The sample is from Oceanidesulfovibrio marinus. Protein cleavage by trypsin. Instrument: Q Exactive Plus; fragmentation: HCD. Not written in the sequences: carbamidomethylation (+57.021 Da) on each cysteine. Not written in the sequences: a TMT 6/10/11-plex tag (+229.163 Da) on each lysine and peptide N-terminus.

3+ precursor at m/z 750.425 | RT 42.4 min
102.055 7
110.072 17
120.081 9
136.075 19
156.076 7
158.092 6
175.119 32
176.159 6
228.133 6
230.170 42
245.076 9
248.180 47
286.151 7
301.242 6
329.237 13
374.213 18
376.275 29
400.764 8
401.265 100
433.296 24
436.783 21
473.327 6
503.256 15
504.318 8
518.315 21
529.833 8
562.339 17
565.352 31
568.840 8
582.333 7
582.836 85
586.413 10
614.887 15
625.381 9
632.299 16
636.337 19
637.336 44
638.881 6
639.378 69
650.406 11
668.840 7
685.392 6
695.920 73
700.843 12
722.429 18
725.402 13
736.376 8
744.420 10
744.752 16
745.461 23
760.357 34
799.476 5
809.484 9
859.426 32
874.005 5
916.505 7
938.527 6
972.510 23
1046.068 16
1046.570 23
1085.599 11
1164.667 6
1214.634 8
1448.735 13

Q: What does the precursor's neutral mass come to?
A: The value is 2248.253 Da, the product of (m/z − 1.00728) and 3.

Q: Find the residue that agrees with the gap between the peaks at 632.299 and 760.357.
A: Here the gap is 128.058, a match for glutamine (Q) with its residue mass of 128.059.

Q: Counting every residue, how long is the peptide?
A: Number of residues: 15.

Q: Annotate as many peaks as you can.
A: 175.119 (y1 +R); 374.213 (y3 +AQ); 503.256 (y4 +E); 632.299 (y5 +E); 760.357 (y6 +Q); 859.426 (y7 +V); 972.510 (y8 +L); 1085.599 (y9 +I); 1214.634 (y10 +E); 1448.735 (y12 +AY); 329.237 (b1 +V); 401.265 (b3(2+) +KD); 436.783 (b4(2+) +A); 518.315 (b5(2+) +Y); 1164.667 (b6 +E); 582.836 (b6(2+)); 639.378 (b7(2+) +I); 695.920 (b8(2+) +L); 745.461 (b9(2+) +V); 809.484 (b10(2+) +Q); 874.005 (b11(2+) +E); 938.527 (b12(2+) +E); 158.092 (y1-NH3); 286.151 (y2-NH3); 301.242 (a1); 744.420 (parent-H2O(3+)); 744.752 (parent-NH3(3+)); 228.133 (internal VQ); 102.055 (Imm-E); 136.075 (Imm-Y); 230.170 (cleaved tag)

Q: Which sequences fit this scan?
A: VKDAYEILVQEEAQR - confident, 99%

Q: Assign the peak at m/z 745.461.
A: At m/z 745.461 the ion is b9(2+), which denotes the first 9 residues (VKDAYEILV), charge 2+.